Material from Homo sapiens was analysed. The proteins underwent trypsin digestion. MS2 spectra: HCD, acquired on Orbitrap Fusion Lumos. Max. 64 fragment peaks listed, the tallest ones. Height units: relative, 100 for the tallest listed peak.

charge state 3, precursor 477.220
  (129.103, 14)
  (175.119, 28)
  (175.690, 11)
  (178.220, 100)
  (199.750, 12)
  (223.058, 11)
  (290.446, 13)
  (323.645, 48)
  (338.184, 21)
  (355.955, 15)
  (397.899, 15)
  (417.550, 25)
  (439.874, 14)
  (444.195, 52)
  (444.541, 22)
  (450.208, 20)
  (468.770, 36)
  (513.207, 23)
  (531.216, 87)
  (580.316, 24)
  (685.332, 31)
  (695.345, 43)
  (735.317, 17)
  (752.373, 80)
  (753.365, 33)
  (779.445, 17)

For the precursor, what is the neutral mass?
Using (m/z − 1.00728) × 3, the mass is 1428.638 Da.

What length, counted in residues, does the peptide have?
11 amino acid residues.

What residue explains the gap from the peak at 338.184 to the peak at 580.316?
gap=242.132; residue=lysine (K) with a diglycine remnant of ubiquitin; residue mass=242.138

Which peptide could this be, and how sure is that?
1. RGDDSFGDK(+114.04)YR (0.99)

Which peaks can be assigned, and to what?
b5 531.216, y5 752.373, y4 695.345, y1 175.119, y3 580.316, b5-H2O 513.207, y2 338.184, b7 735.317

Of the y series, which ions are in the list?
y1, y2, y3, y4 and y5.